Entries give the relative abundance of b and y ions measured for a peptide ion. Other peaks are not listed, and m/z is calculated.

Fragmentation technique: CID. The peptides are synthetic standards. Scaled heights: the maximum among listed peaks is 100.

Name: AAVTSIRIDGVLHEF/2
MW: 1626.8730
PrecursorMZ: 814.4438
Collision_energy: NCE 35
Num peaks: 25
406.753 3 b8^2+
432.188 16 y3
492.777 1 b10^2+
542.311 3 b11^2+
545.272 15 y4
598.854 1 b12^2+
643.349 4 y11^2+
644.340 9 y5
667.383 43 b13^2+
693.872 6 y12^2+
699.415 10 b7
701.362 33 y6
731.904 100 b14^2+
743.407 15 y13^2+
778.925 6 y14^2+
927.526 43 b9
929.473 6 y8
984.547 6 b10
1083.616 48 b11
1085.574 6 y9
1196.700 78 b12
1198.658 6 y10
1285.690 3 y11
1333.759 6 b13
1386.738 3 y12

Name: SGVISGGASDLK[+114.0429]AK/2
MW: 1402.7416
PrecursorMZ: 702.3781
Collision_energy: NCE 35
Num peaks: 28
218.150 4 y2
244.129 23 b3
357.213 12 b4
444.245 12 b5
452.248 2 y8^2+
460.288 14 y3
480.759 6 y9^2+
501.267 6 b6
524.275 9 y10^2+
558.288 6 b7
573.372 17 y4
580.817 65 y11^2+
593.807 3 b12^2+
629.325 17 b8
630.351 9 y12^2+
658.862 6 y13^2+
688.399 23 y5
716.357 12 b9
775.431 41 y6
831.384 7 b10
846.468 16 y7
903.489 33 y8
944.468 5 b11
960.511 71 y9
1047.543 100 y10
1160.627 10 y11
1186.606 16 b12
1257.643 12 b13

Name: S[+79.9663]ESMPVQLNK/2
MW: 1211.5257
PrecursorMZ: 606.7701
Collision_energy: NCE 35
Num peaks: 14
261.156 4 y2
297.048 6 b2
374.240 11 y3
384.080 10 b3
458.750 2 y8^2+
502.298 13 y4
515.121 15 b4
698.420 100 y6
711.242 4 b6
829.460 14 y7
839.300 4 b7
916.492 10 y8
952.385 3 b8
1066.427 3 b9

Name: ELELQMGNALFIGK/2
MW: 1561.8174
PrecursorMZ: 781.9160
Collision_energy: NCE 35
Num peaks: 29
243.134 13 b2
317.218 3 y3
372.177 33 b3
381.729 2 y7^2+
410.240 2 y8^2+
464.287 5 y4
475.760 1 y9^2+
485.261 29 b4
539.789 13 y10^2+
577.371 3 y5
596.331 32 y11^2+
613.319 2 b5
648.408 3 y6
660.853 35 y12^2+
717.395 49 y13^2+
744.360 7 b6
762.451 7 y7
801.381 4 b7
819.472 18 y8
915.424 4 b8
950.513 5 y9
986.461 2 b9
1078.571 100 y10
1099.545 3 b10
1191.655 27 y11
1246.614 1 b11
1320.698 10 y12
1416.719 24 b13
1433.782 6 y13